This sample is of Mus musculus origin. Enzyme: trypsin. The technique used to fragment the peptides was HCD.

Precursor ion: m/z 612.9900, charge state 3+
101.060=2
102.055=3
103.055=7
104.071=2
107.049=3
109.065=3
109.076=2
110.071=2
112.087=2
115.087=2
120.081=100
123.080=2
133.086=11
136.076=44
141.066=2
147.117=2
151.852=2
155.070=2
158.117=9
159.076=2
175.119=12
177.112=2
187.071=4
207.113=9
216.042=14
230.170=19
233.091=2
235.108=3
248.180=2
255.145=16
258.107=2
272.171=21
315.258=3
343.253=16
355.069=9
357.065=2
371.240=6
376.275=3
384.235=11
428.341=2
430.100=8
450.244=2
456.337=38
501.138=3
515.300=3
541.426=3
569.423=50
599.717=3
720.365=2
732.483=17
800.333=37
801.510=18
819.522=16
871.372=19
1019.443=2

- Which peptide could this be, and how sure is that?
  (tmt)-LLIYSFAGEY(ph)VPR (prob. 99%)

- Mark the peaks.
  imm E at 102.055, imm R-NH3 at 112.087, imm F at 120.081, imm Y at 136.076, int(GE-CO) at 159.076, y1 at 175.119, int(GE) at 187.071, int(SF-CO) at 207.113, imm Y(ph) at 216.042, whole tag at 230.170, int(SF) at 235.108, y2-NH3 at 255.145, int(AGE) at 258.107, y2 at 272.171, a1 at 315.258, b1 at 343.253, y3 at 371.240, a2 at 428.341, int(GEY(ph)) at 430.100, b2 at 456.337, int(AGEY(ph)) at 501.138, a3 at 541.426, b3 at 569.423, b4 at 732.483, y6 at 800.333, b5-H2O at 801.510, b5 at 819.522, y7 at 871.372

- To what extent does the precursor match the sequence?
  Calc. m/z 612.9881, error +3.0 ppm.